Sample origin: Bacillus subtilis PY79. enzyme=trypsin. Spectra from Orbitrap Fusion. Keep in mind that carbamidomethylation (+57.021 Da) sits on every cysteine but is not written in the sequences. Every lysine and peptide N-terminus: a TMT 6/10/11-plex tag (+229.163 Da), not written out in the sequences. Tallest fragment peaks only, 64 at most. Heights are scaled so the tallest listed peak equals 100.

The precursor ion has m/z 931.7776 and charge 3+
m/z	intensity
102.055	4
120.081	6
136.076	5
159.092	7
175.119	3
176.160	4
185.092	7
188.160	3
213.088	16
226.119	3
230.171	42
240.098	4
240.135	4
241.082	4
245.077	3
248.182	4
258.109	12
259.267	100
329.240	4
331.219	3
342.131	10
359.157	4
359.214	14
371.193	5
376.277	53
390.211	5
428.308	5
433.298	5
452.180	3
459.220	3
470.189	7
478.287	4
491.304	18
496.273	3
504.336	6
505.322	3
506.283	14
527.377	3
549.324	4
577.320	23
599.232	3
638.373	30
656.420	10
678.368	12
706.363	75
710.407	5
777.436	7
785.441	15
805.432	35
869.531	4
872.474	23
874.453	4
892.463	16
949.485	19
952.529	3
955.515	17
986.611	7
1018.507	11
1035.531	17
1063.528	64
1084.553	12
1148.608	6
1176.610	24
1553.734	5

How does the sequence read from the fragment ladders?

Precursor at m/z 931.7776 and 3+, hence neutral mass 2792.311 Da.

y series | from C-terminus | start H2O + H+ (19.018):
y1 376.277: +357.259 = K(+229.16)
y2 491.304: +115.027 = D
y3 638.373: +147.069 = F
y4 785.441: +147.068 = F
y5 872.474: +87.033 = S
Last y ion to MH+: 1920.84 = unidentified residues

From a start of one proton (1.007), the b ions read from the N-terminal end:
b1 359.214: +358.207 = E with the terminal +229.16
b2 506.283: +147.069 = F
b3 577.320: +71.037 = A
b4 706.363: +129.043 = E
b5 805.432: +99.069 = V
b6 892.463: +87.031 = S
b7 949.485: +57.022 = G
b8 1063.528: +114.043 = N
b9 1176.610: +113.082 = L/I

The complement of y 872.474 lies 745.24 from b 1176.610: unidentified residues

From these steps alone: EFAEVSGNL<gap 745.24>SFFDK. Leu and Ile weigh the same, so both are written L.

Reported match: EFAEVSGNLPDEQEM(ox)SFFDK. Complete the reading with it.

745.24 = PDEQEM(ox) (calculated 745.259)
Its calculated mass is 2792.326 Da, and the precursor gives 2792.311.

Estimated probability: 99%
Peaks accounted for:
- 706.363: b4
- 1063.528: b8
- 376.277: y1
- 230.171: cleaved tag
- 805.432: b5
- 638.373: y3
- 1176.610: b9
- 577.320: b3
- 872.474: y5
- 949.485: b7
- 491.304: y2
- 955.515: y6-CH4SO
- 1035.531: a8
- 892.463: b6
- 213.088: internal PD
- 785.441: y4
- 359.214: b1
- 506.283: b2
- 678.368: a4
- 1084.553: y7-CH4SO
- 258.109: internal EQ
- 342.131: internal PDE
- 777.436: a5
- 470.189: internal PDEQ
- 185.092: internal PD-CO
- 120.081: Imm-F
- 1553.734: y11-CH4SO
- 240.098: internal EQ-H2O
- 102.055: Imm-E
- 874.453: b6-H2O
- 478.287: a2
- 549.324: a3
- 245.077: internal DE
- 331.219: a1
- 599.232: internal PDEQE